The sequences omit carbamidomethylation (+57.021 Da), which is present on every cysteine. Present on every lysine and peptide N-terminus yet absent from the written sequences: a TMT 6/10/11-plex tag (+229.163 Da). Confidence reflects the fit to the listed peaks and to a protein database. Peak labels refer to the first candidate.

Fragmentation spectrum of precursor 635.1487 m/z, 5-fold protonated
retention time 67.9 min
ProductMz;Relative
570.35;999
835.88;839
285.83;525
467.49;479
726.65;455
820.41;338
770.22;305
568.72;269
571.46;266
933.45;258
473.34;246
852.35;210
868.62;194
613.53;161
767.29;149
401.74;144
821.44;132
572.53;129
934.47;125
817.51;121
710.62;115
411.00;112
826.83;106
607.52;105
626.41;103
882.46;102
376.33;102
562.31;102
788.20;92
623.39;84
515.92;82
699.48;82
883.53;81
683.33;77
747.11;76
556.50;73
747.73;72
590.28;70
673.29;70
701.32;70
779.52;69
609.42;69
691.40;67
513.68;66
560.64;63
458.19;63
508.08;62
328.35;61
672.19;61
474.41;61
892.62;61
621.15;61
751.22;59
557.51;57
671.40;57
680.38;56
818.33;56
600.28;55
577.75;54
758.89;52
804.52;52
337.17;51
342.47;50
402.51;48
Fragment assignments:
376.33	y1
473.34	y2
570.35	y3
285.83	y3++
683.33	y4
726.65	y11++
770.22	y12++
590.28	b4
691.40	b5
933.45	b7
467.49	b7++
767.29	b12++
817.51	b13++
562.31	a4
820.41	b6 or y13++
474.41	y2 13C
571.46	y3 13C
934.47	b7 13C
Candidate peptides:
1) ATSTTELPPEYLTSPLSQQSQLPPK (confidence 0.99)
Mods: only the fixed ones
Formula: C136[13C]8H233N31[15N]2O46
Precursor error: -1.4 ppm
Bonds covered: 10 of 24
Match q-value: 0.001
Source protein: Hepatocyte growth factor-regulated tyrosine kinase substrate (HGS, O14964)
Location: 227-251
Species: Homo sapiens
Observed mass: 3170.707 Da

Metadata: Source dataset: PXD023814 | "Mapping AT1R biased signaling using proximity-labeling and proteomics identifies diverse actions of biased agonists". Organism of origin: Homo sapiens. Protease used: trypsin. Spectra were acquired by CID fragmentation. Fragment tolerance: 0.5 m/z.